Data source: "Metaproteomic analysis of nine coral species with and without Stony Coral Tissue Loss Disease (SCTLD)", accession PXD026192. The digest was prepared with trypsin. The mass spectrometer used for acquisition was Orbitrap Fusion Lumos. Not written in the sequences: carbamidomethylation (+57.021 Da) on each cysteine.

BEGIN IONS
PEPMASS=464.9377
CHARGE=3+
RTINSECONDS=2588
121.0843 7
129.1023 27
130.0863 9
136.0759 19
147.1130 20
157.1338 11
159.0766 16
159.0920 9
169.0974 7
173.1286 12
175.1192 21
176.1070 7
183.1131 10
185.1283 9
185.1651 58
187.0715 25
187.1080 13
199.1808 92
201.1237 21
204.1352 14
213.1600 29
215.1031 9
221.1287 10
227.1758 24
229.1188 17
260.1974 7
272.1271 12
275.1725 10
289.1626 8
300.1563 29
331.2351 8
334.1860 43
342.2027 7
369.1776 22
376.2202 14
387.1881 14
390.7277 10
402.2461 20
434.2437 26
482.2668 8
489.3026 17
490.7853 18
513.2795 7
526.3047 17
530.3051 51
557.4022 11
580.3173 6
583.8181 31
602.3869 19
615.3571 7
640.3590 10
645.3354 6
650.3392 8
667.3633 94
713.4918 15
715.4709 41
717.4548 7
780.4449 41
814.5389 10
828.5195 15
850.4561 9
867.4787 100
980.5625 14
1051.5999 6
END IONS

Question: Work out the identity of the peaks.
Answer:
- 867.4787: y7+
- 667.3633: y5+
- 199.1808: a2+
- 530.3051: y4+
- 334.1860: y5++
- 780.4449: y6+
- 583.8181: y10++
- 300.1563: LDA internal
- 434.2437: y7++
- 187.0715: DA internal
- 227.1758: b2+
- 201.1237: LS internal
- 175.1192: y1+
- 402.2461: y3+
- 490.7853: y8++
- 229.1188: LD internal
- 526.3047: y9++
- 159.0766: DA-CO internal
- 980.5625: y8+
- 387.1881: DALS internal
- 173.1286: LS-CO internal
- 157.1338: AL-CO internal
- 640.3590: y11++
- 390.7277: y6++
- 183.1131: LS-H2O internal
- 185.1283: AL internal
- 850.4561: y7-NH3+
- 650.3392: y5-NH3+
- 289.1626: y2+
- 342.2027: b3+
- 513.2795: y4-NH3+
- 1051.5999: y9+

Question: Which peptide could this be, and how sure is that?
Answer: {"LLDALSLHQLNR": "confident, 99%"}